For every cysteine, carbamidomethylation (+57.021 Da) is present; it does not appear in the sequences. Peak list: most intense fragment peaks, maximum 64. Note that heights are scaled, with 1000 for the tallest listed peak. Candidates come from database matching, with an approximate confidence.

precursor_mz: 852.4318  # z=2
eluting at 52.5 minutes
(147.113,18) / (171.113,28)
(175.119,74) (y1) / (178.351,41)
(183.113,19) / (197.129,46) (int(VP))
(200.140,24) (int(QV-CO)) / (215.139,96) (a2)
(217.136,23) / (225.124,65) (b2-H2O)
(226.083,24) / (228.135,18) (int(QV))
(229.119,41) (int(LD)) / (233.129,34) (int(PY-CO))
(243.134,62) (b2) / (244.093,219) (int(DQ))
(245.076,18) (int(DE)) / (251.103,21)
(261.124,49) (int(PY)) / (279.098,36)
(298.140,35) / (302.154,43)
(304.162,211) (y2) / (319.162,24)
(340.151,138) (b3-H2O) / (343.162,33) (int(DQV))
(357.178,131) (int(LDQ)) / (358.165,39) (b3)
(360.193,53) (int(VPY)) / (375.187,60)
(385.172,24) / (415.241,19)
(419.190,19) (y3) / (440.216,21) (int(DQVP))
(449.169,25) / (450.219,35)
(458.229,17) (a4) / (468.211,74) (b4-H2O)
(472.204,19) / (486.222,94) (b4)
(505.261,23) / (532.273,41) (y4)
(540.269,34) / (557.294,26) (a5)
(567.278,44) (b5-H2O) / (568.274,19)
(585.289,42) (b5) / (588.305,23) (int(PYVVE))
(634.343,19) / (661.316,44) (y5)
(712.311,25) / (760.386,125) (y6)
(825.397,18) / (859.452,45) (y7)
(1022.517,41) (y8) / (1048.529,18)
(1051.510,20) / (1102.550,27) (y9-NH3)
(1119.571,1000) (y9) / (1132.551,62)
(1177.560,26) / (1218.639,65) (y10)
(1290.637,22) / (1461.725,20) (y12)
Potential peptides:
1. ELDQVPYVVELDER [99%]
Elemental formula: C75H118N18O27; Mass error: +4.5 ppm; Intensity explained: 80%; Precursor neutral mass: 1702.849 Da; Stretches of unproven order: E1-L2

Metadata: Source organism: Arabidopsis thaliana. The sample: material: whole seedlings; time: 11 days old. For digestion, trypsin was used. Peptides were fragmented with HCD and the spectra were recorded on Orbitrap Fusion Lumos.